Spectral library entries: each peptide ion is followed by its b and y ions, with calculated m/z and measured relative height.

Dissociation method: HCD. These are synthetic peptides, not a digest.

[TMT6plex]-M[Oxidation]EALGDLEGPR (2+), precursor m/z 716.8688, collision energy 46
175.119(380) "y1"
272.172(150) "y2"
329.193(1000) "y3"
377.206(30) "b1"
458.236(70) "y4"
506.248(50) "b2"
571.320(800) "y5"
577.285(50) "b3"
686.347(50) "y6"
743.368(80) "y7"
856.452(60) "y8"
862.418(40) "b6"
927.489(150) "y9"
1056.532(90) "y10"

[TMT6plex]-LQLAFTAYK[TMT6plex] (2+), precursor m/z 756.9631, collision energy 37
343.254(760) "b1"
376.276(580) "y1"
471.313(1000) "b2"
539.339(420) "y2"
584.397(560) "b3"
610.376(310) "y3"
655.434(730) "b4"
711.424(350) "y4"
802.502(360) "b5"
858.492(440) "y5"
903.550(240) "b6"
929.529(500) "y6"
974.587(190) "b7"
1042.613(260) "y7"
1137.651(100) "b8"
1170.672(230) "y8"

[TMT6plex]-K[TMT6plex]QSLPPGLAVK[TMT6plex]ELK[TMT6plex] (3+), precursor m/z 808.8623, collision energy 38
294.218(54) "b1++"
358.247(89) "b2++"
376.276(643) "y1"
401.763(393) "b3++"
458.305(589) "b4++"
488.334(196) "y4++"
489.360(303) "y2"
506.831(161) "b5++"
537.868(232) "y5++"
573.387(214) "y6++"
583.869(161) "b7++"
587.428(393) "b1"
618.402(286) "y3"
629.929(54) "y7++"
640.411(125) "b8++"
658.439(71) "y8++"
675.929(214) "b9++"
706.966(196) "y9++"
715.487(214) "b2"
755.492(1000) "y10++"
802.519(464) "b3"
812.034(71) "y11++"
855.550(71) "y12++"
904.092(143) "b11++"
915.603(750) "b4"
968.614(125) "b12++"
975.660(232) "y4"
1025.156(89) "b13++"
1074.729(125) "y5"
1145.766(125) "y6"
1315.871(89) "y8"
1412.924(179) "y9"
1509.977(179) "y10"

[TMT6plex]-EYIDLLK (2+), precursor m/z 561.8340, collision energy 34
147.113(380) "y1"
260.197(150) "y2"
359.213(40) "b1"
373.281(100) "y3"
522.276(80) "b2"
635.360(100) "b3"
750.387(1000) "b4"
863.471(640) "b5"
976.555(170) "b6"

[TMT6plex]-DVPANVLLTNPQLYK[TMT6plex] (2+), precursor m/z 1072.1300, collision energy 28
345.197(320) "b1"
376.276(250) "y1"
444.266(1000) "b2"
539.339(270) "y2"
541.318(40) "b3"
612.355(80) "b4"
652.423(110) "y3"
726.398(150) "b5"
780.482(30) "y4"
825.467(320) "b6"
850.501(80) "y13++"
877.534(630) "y5"
900.035(60) "y14++"
938.551(270) "b7"
991.577(290) "y6"
1051.635(310) "b8"
1092.625(340) "y7"
1152.683(170) "b9"
1205.709(260) "y8"
1266.725(260) "b10"
1318.793(270) "y9"
1417.862(60) "y10"
1491.837(30) "b12"
1531.905(30) "y11"
1604.921(50) "b13"
1699.994(270) "y13"
1799.063(30) "y14"

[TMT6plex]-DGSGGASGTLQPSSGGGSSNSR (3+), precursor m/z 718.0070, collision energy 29
175.119(30) "y1"
262.151(20) "y2"
376.194(20) "y3"
463.226(20) "y4"
489.251(20) "b3"
496.723(270) "y11++"
603.294(40) "b5"
664.301(40) "y7"
674.331(160) "b6"
721.322(110) "y8"
761.363(90) "b7"
808.354(120) "y9"
818.384(110) "b8"
895.386(110) "y10"
919.432(250) "b9"
992.439(1000) "y11"
1032.516(140) "b10"
1120.498(110) "y12"
1160.574(240) "b11"

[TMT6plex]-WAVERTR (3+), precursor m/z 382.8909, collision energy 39
175.119(660) "y1"
216.638(300) "y3++"
276.167(290) "y2"
281.159(40) "y4++"
330.693(50) "y5++"
366.212(250) "y6++"
416.250(640) "b1"
432.268(50) "y3"
436.253(70) "b5++"
487.287(1000) "b2"
561.310(50) "y4"
586.355(160) "b3"
660.379(30) "y5"
715.398(160) "b4"
731.416(120) "y6"

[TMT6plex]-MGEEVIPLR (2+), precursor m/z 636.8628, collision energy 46
175.119(640) "y1"
288.203(20) "y2"
361.211(120) "b1"
385.256(240) "y3"
418.232(80) "b2"
498.340(50) "y4"
547.275(400) "b3"
597.408(90) "y5"
676.317(1000) "b4"
726.451(60) "y6"
775.386(310) "b5"
855.493(10) "y7"
888.470(50) "b6"
912.515(50) "y8"

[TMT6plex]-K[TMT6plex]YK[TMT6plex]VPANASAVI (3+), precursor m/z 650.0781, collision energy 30
132.102(82) "y1"
231.170(245) "y2"
554.378(41) "b3++"
603.913(204) "b4++"
687.957(41) "b6++"
744.979(82) "b7++"
780.497(122) "b8++"
824.013(306) "b9++"
859.532(1000) "b10++"
909.066(184) "b11++"